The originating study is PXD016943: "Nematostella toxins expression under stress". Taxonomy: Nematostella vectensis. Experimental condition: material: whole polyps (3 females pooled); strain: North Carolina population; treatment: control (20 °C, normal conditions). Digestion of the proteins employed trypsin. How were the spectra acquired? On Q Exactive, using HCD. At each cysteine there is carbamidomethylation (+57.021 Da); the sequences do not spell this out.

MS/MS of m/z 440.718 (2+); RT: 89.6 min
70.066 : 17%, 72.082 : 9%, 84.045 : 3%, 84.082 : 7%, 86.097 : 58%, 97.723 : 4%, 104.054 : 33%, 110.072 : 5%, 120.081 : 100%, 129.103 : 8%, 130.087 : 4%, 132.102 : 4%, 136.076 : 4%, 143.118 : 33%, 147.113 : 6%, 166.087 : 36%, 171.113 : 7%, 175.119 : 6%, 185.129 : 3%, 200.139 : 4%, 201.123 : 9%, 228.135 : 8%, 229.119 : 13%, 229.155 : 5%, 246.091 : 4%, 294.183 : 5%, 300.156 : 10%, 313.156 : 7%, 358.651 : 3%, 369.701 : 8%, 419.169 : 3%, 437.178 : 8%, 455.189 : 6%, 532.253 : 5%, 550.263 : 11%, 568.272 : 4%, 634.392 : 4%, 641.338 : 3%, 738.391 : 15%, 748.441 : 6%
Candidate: ETHSIFF
Confidence: 90%
Modifications: none; Molecular formula: C42H57N9O12; Bonds covered: 3 of 6; Organism: Nematostella vectensis; Neutral mass: 879.421 Da; Cleavage: one end was not made by the enzyme
Labelled peaks:
166.087: y1
313.156: y2
455.189: b4
568.272: b5
437.178: b4-H2O
550.263: b5-H2O
201.123: int(SI)
84.045: immonium E-H2O
86.097: immonium L/I
110.072: immonium H
120.081: immonium F